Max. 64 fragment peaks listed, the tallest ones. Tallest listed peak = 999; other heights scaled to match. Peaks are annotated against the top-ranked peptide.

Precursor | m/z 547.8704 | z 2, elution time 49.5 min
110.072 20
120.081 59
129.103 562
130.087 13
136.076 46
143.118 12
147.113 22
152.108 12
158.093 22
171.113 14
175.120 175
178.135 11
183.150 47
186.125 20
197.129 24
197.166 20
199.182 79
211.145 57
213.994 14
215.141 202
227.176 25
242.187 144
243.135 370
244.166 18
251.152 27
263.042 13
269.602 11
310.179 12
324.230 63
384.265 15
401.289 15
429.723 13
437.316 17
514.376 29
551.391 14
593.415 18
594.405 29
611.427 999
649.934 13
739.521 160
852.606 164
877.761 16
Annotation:
ion	m/z
y1-NH3	158.093
y1	175.120
int(PL-CO)	183.150
int(LL-CO)	199.182
int(PL)	211.145
a2	215.141
int(LL)	227.176
int(LK)	242.187
b2	243.135
int(PLL)	324.230
y3-NH3	384.265
y3	401.289
int(PLLL)	437.316
y4	514.376
y5-NH3	594.405
y5	611.427
y6	739.521
y7	852.606
Proposed peptides:
#1 LELKPLLLR	99%
PTMs: none | Calculated monoisotopic mass: 1093.7223 Da | Error: +3.6 ppm | Explained intensity: 72% | Measured neutral mass: 1093.726 Da

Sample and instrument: The sample under study is from Homo sapiens. Digestion protease: trypsin. The experiment used HCD for fragmentation.